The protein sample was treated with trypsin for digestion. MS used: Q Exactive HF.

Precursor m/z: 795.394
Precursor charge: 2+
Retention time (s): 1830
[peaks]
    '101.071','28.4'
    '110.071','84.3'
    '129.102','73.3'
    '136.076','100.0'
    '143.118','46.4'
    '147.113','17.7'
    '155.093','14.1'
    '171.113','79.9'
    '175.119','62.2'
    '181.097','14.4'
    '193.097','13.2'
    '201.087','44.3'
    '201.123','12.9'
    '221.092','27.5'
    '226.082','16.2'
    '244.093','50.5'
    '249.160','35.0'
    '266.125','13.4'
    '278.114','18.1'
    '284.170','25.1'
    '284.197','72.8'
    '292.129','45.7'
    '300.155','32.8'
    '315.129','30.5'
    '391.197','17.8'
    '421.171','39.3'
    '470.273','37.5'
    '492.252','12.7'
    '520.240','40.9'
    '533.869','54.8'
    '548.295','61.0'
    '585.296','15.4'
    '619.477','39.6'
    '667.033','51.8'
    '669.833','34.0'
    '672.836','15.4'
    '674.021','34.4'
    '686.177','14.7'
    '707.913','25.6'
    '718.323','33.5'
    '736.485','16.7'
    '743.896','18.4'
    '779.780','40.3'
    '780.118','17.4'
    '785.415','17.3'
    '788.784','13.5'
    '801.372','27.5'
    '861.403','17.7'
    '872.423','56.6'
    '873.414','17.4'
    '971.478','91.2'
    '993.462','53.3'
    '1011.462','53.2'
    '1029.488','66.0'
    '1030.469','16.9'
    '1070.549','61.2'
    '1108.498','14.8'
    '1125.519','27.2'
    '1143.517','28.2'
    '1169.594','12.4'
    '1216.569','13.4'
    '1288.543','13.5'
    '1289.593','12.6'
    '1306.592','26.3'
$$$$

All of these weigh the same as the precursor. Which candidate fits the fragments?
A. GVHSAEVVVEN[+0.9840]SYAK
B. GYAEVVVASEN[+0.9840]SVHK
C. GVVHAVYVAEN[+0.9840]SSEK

GYAEVVVASEN[+0.9840]SVHK, listed as B.

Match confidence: 99%
Peaks accounted for: 136.076 imm(Y), 971.478 y9+, 110.071 imm(H), 129.102 y1-H2O+, 1070.549 y10+, 872.423 y8+, 292.129 b3+, 520.240 b5+, 421.171 b4+, 470.273 y4+, 300.155 internal AEV, 801.372 y7+, 221.092 b2+, 1306.592 b13+, 284.170 y2+, 147.113 y1+, 585.296 y5+, 193.097 a2+, 1289.593 b13-NH3+